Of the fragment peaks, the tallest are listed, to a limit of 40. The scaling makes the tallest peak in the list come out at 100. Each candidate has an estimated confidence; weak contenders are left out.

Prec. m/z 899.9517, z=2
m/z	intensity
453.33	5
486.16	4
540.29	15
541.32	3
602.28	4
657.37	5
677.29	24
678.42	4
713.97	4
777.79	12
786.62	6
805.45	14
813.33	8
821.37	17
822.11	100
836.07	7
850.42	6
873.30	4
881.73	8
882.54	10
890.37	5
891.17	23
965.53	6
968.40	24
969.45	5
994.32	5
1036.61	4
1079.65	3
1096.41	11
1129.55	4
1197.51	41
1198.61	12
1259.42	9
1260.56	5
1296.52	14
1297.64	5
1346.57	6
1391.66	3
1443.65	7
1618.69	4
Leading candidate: GAVQFVTQYQHSSGQR[+6.0201] [very high, 99%]
PTMs: a heavy SILAC label on R16
Calculated mass: 1797.8854 Da
Precursor error: +1.9 ppm
Intensity explained: 61%
Cleavages seen: 12 of 15
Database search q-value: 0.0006
Species: Mus musculus
Order not shown by the fragments: G1-A2, S13-Q15
Fragment matches:
453.33	y4+
486.16	b5-NH3+
540.29	y5+
541.32	y5+ isotope
602.28	b6+
677.29	y6+
678.42	y6+ isotope
777.79	y13-H2O++ or y13-NH3++
786.62	y13++
805.45	y7+
813.33	b8-H2O+
836.07	y14++
891.17	parent-H2O++
968.40	y8+
969.45	y8+ isotope
994.32	b9+
1096.41	y9+
1197.51	y10+
1198.61	y10+ isotope
1259.42	b11+
1260.56	b11+ isotope
1296.52	y11+
1297.64	y11+ isotope
1346.57	b12+
1443.65	y12+
1618.69	b15+

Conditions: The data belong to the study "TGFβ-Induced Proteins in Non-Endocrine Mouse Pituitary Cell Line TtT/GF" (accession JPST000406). Species of origin: Mus musculus. Sample conditions: strain: TtT/GF; material: cultured cells; silac mix: vehicle (light) and TGFβ (heavy); fraction: fraction 23. Digested with trypsin. The spectra were recorded on LTQ Orbitrap. Fragments were measured at unit resolution, so match them within 0.5 m/z.